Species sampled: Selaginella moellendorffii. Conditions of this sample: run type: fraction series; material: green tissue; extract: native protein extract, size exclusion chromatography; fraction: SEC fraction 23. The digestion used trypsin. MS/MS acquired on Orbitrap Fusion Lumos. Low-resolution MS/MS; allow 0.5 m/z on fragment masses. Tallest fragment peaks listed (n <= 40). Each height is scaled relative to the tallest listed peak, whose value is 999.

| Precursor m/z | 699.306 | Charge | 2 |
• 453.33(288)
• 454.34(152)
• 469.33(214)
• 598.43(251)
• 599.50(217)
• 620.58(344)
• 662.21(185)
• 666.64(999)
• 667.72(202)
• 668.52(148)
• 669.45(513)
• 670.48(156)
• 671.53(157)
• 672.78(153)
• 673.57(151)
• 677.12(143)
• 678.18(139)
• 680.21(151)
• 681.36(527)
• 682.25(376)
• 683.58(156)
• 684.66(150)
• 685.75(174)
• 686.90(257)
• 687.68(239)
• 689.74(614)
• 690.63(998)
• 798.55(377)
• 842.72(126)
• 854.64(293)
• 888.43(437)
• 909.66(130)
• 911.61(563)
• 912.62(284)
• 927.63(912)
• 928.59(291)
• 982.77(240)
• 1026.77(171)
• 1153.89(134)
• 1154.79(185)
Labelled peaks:
690.63 prec-H2O++
927.63 y7
669.45 y5
798.55 y6
928.59 y7 M+1
453.33 b5-H2O
598.43 y4
469.33 y3
670.48 y5 M+1
Top hit: EAGNVEEAEM[Oxidation]FR (confidence 99%)
Modifications: oxidation on M10
Chemical formula: C57H88N16O23S
Matched intensity: 33%
Bond coverage: 5 of 11
Precursor neutral mass: 1396.597 Da
Stretches of unproven order: E1-V5, M10-R12